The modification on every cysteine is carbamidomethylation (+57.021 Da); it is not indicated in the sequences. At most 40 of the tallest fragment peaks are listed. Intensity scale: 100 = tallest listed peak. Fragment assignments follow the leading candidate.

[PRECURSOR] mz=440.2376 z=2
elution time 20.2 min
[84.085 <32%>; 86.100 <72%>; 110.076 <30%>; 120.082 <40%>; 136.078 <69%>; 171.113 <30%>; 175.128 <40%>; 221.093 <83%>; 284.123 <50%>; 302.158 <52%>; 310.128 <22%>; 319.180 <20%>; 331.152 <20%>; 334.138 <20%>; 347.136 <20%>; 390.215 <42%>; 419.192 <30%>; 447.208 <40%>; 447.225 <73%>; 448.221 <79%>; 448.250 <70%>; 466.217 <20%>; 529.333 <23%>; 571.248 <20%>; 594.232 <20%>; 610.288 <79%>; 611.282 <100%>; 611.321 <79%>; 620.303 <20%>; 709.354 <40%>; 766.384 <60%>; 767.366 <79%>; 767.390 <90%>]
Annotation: 610.288 -> y6, 447.225 -> y5, 136.078 -> immonium Y, 766.384 -> y8, 390.215 -> y4, 709.354 -> y7, 171.113 -> b2
Call: IGVYGASGR
Conf.: very high, 99%
Calculated monoisotopic mass: 878.4610 Da
Precursor mass error: -0.4 ppm
Share of listed intensity explained: 25%
Source protein: 4-hydroxy-tetrahydrodipicolinate reductase (dapB, P94844)
Position in protein: 3-11

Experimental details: Experimental condition: organism: Helicobacter pylori. Protease for the digest: trypsin.